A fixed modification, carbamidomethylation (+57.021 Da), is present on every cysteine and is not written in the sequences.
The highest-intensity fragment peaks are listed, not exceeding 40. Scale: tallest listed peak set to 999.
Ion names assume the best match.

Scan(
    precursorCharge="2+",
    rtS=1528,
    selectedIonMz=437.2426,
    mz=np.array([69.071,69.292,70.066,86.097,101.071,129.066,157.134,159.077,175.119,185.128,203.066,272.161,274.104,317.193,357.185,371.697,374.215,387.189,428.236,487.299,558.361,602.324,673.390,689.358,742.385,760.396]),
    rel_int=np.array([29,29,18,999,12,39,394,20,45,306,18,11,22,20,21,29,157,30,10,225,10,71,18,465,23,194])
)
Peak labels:
ion	m/z
imm L/I	86.097
int(GA-CO)	101.071
int(GA)	129.066
a2	157.134
int(AS)	159.077
y1	175.119
b2	185.128
int(SD)	203.066
b3	272.161
int(ASD)	274.104
y3	317.193
y4-NH3	357.185
y8-H2O^2	371.697
y4	374.215
b4	387.189
parent-H2O^2	428.236
y5	487.299
y6	602.324
y7	689.358
y8-H2O	742.385
y8	760.396
Interpretation: IASDLGAAR (99%)
Calculated monoisotopic mass: 872.4716 Da | Mass error: -1.1 ppm | Matched intensity: 97% | Backbone bonds with an ion: 7 of 8 | Source protein: ATP synthase subunit b (atpF, A0ABX6EFS8) | Location: 93-101

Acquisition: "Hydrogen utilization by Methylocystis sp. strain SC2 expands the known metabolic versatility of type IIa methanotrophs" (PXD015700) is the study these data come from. The origin of the sample is Methylocystis hydrogenophila. Conditions of this sample: strain: SC2; material: cells. The digesting enzyme was trypsin. Instrument = Q Exactive.